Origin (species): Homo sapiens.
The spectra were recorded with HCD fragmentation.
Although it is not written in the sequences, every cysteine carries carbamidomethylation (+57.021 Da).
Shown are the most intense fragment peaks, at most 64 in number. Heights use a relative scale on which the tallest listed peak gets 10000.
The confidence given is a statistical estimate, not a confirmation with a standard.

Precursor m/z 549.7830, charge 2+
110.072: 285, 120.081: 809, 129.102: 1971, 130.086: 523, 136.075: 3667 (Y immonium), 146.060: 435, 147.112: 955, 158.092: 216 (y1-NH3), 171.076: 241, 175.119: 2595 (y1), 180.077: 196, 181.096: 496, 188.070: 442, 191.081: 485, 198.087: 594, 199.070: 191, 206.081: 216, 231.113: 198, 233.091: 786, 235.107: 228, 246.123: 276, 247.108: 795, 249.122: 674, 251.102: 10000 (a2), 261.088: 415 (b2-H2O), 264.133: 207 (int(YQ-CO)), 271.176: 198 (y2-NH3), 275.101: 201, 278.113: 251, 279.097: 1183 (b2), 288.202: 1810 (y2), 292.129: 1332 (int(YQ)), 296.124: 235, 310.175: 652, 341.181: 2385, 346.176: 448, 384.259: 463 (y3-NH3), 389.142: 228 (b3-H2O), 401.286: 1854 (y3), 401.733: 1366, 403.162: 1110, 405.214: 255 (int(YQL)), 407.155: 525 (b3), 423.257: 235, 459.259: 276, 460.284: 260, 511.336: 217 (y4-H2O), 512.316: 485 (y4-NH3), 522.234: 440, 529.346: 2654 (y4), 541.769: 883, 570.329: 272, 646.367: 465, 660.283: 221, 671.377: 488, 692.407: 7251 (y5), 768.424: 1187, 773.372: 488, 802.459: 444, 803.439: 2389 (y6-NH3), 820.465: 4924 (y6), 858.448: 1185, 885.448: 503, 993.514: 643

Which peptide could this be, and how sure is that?
DYQYQLLR
Match confidence: high